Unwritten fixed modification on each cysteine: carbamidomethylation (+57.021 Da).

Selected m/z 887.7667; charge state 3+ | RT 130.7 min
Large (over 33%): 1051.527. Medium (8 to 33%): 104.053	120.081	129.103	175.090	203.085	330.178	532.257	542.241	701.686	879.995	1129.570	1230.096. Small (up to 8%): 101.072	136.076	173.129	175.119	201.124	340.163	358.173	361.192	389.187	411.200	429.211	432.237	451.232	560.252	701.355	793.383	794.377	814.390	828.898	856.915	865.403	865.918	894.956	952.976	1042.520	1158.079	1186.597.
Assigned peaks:
y16^2: 894.96
y19^2 +PTD: 1051.53
y21^2 +GV: 1129.57
y22^2 +G: 1158.08
y23^2 +G: 1186.60
y24^2 +S: 1230.10
b2 +MA: 203.09
b7: 560.25
y1-H2O: 129.10
y2-NH3: 201.12
y19-H2O^2: 1042.52
b7-H2O: 542.24
a2: 175.09
a7: 532.26
QATG internal: 358.17
imm(Q): 101.07
imm(M): 104.05
Call: MASGGGVPTDEEQATGLEREIMLAAK [weak, 60%]

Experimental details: Species of origin: Homo sapiens. Dissociation method: HCD.